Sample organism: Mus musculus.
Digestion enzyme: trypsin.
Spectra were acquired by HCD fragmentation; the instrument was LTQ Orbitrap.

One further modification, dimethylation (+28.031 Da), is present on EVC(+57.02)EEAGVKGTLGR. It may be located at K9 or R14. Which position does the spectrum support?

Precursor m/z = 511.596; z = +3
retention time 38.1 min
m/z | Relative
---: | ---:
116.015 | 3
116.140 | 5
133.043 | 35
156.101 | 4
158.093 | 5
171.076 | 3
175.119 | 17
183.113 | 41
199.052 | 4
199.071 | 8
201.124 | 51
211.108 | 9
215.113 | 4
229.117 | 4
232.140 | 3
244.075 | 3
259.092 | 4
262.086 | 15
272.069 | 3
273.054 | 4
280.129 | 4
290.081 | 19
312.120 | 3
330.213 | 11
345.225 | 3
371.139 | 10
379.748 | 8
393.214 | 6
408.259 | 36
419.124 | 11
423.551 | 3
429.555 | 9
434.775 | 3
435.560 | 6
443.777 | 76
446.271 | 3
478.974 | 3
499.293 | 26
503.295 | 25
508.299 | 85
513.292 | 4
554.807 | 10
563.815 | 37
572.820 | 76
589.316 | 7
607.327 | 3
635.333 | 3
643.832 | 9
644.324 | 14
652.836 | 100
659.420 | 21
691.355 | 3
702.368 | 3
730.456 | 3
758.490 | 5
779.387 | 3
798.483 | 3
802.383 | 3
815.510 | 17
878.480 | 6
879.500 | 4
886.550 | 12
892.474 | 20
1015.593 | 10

The modification must be on K9, not on R14, to fit y1+ at 175.119, y2+ at 232.140 and y5+ at 503.295. The modified site is K9, giving EVC(+57.02)EEAGVK(+28.03)GTLGR.

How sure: high, 90%
Labelled peaks:
175.12: y1+
232.14: y2+
345.23: y3+
446.27: y4+
503.30: y5+
659.42: y6+
330.21: y6++
758.49: y7+
379.75: y7++
815.51: y8+
408.26: y8++
886.55: y9+
443.78: y9++
1015.59: y10+
508.30: y10++
572.82: y11++
652.84: y12++
435.56: y12+++
702.37: y13++
229.12: b2+
158.09: y1-NH3+
215.11: y2-NH3+
798.48: y8-NH3+
434.78: y9-H2O++
499.29: y10-H2O++
563.82: y11-H2O++
643.83: y12-H2O++
644.32: y12-NH3++
211.11: b2-H2O+
371.14: b3-H2O+
201.12: a2+
259.09: int. EE
262.09: int. C(+57.02)E-CO
272.07: int. C(+57.02)E-H2O
290.08: int. C(+57.02)E
419.12: int. C(+57.02)EE
133.04: immonium C(cam)